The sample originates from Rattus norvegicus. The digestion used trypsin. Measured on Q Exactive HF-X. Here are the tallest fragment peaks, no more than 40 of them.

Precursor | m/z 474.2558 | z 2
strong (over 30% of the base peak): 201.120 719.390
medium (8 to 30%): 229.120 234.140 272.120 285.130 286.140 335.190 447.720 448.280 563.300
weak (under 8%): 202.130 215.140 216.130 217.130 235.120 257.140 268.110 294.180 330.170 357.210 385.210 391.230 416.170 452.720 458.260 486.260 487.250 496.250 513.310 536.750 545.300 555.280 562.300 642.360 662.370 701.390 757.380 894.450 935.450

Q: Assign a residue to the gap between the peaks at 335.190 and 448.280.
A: The spacing of 113.090 matches leucine or isoleucine (L/I), whose residue mass is 113.084.

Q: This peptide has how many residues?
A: Its length is 9 residues.

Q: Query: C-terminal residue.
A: Lysine [K].

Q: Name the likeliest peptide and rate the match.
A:
* DLGVDLTSK (0.99)

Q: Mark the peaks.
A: 201.120: a2, 719.390: y7, 229.120: b2, 335.190: y3, 563.300: y5, 286.140: b3, 448.280: y4, 662.370: y6, 357.210: a4, 701.390: y7-H2O, 216.130: y2-H2O, 385.210: b4, 545.300: y5-H2O, 215.140: LT internal

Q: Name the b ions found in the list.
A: b2, b3 and b4.